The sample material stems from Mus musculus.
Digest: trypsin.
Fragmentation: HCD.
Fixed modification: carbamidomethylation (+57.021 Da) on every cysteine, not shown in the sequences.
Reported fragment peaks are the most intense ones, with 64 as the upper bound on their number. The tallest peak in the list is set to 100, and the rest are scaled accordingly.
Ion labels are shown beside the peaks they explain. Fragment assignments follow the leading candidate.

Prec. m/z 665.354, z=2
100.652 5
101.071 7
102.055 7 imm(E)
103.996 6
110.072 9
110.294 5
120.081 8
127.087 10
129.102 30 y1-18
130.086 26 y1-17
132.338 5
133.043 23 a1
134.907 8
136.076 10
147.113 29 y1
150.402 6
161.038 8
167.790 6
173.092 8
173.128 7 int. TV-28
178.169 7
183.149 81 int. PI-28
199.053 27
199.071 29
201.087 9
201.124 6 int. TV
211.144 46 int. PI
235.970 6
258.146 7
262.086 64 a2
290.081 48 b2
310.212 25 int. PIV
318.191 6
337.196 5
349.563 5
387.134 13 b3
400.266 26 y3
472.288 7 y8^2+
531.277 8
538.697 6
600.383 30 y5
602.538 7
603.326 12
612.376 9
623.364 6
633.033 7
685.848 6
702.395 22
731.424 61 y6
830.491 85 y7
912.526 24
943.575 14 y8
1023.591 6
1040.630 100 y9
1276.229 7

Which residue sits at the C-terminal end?
The residue is lysine (K).

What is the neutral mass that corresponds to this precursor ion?
The calculation (m/z − 1.00728) × 2 returns 1328.693 Da.

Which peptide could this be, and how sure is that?
CEPIVMTVPRK (confidence 0.99)

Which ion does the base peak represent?
The peak at m/z 1040.630 is assigned to y9, which represents the last 9 residues (PIVMTVPRK), charge 1+.

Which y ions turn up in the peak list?
y1, y3, y5, y6, y7, y8 and y9.